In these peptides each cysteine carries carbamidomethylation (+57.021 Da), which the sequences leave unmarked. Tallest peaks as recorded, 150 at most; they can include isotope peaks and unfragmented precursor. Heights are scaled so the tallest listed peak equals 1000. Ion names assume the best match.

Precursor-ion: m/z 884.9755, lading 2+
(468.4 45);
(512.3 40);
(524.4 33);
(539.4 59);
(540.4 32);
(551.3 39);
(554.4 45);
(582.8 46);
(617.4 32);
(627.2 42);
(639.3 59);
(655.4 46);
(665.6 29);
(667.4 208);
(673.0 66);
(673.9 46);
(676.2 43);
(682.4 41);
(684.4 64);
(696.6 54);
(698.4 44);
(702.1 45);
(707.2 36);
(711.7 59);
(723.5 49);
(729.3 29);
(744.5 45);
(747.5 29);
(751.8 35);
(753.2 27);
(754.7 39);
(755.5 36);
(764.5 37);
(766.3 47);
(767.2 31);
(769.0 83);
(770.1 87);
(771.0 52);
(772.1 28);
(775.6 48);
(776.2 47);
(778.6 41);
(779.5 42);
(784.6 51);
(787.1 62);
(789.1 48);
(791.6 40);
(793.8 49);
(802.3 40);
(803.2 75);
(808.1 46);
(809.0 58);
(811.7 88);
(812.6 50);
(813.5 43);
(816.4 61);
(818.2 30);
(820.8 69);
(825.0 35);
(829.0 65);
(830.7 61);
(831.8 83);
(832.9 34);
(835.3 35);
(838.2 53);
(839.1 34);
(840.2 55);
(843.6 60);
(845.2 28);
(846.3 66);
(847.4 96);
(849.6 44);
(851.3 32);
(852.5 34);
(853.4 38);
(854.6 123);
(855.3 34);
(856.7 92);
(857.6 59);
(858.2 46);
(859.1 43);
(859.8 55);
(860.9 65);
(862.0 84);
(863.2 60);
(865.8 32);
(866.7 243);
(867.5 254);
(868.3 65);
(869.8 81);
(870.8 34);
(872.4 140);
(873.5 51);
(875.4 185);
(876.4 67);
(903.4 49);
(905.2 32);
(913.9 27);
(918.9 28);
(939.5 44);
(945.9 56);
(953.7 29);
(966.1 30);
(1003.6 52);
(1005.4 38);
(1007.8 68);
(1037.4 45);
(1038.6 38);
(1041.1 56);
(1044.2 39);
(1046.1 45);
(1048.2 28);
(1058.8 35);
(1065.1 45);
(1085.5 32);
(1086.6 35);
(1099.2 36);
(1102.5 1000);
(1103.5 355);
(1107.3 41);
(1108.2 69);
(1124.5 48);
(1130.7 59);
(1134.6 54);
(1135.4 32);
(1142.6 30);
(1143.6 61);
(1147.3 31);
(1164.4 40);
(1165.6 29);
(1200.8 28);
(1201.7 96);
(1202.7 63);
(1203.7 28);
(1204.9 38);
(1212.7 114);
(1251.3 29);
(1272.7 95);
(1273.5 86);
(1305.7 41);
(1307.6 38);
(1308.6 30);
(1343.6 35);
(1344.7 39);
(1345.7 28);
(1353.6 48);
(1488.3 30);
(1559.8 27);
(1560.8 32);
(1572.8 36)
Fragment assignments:
| m/z | ion |
|---|---|
| 1005.4 | y10 |
| 1102.5 | y11 |
| 1201.7 | y12 |
| 1272.7 | y13 |
| 667.4 | b7 |
| 764.5 | b8 |
| 1134.6 | b12 |
| 551.3 | b6-NH3 |
| 747.5 | b8-NH3 |
| 875.4 | b10-NH3 |
| 1003.6 | b11-H2O |
| 876.4 | b10-NH3 isotope |
| 1103.5 | y11 isotope |
| 1202.7 | y12 isotope |
| 1273.5 | y13 isotope |
Interpretation: LLAQAAVPAGELDQASSK (very likely)
Monoisotopic mass: 1767.9367 Da; Precursor mass error: -0.1 ppm; Bond coverage: 5 of 17; Source protein: Uncharacterized protein (KP509_02G017700, A0A8T2V3P0); Organism: Ceratopteris richardii

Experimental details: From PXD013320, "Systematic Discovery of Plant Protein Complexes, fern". Organism(s): Ceratopteris richardii. Conditions of this sample: run type: fraction series; material: frond extract; extract: native extract, size exclusion chromatography. Digestion: trypsin. The instrument used was Orbitrap Fusion. Expect fragment mass errors of up to 0.5 m/z.